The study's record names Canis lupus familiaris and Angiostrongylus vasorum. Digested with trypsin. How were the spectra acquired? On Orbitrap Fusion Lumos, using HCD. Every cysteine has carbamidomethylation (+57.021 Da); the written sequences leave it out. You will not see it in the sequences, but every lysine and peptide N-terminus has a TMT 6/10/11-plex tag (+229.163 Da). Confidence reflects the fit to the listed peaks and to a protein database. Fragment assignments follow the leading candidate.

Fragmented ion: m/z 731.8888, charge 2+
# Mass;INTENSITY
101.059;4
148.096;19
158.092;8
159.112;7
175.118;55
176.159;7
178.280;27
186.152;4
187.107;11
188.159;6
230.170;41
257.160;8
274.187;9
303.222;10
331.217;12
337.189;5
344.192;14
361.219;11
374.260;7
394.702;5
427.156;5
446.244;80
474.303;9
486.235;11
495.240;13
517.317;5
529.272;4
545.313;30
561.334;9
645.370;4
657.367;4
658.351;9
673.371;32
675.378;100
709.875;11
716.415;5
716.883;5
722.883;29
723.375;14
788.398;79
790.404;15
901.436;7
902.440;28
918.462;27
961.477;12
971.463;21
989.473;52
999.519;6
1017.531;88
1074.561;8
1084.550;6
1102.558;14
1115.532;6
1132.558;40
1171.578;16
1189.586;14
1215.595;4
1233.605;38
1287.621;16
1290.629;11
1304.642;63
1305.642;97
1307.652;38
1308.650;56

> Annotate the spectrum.
675.378,y6
1017.531,y9
446.244,b2
788.398,b5
175.118,y1
989.473,b7
230.170,tag ion
1132.558,y10
673.371,b4
545.313,b3
722.883,precursor-H2O 2+
902.440,b6
918.462,y8
971.463,b7-H2O
1171.578,b9-H2O
790.404,y7
344.192,y3-NH3
723.375,precursor-NH3 2+
1189.586,b9
1102.558,b8
331.217,b1
961.477,a7
187.107,int(SV)
361.219,y3
303.222,a1
658.351,y6-NH3
274.187,y2
474.303,y4
561.334,y5
158.092,y1-NH3
257.160,y2-NH3
1074.561,a8
159.112,int(SV-CO)
901.436,y8-NH3
999.519,y9-H2O
1084.550,b8-H2O
1115.532,y10-NH3
517.317,a3
657.367,y6-H2O

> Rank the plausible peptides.
- TDVQDNSISVR, probability 99%

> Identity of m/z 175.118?
Assignment for m/z 175.118: y1, i.e. the last residue (R), charge 1+.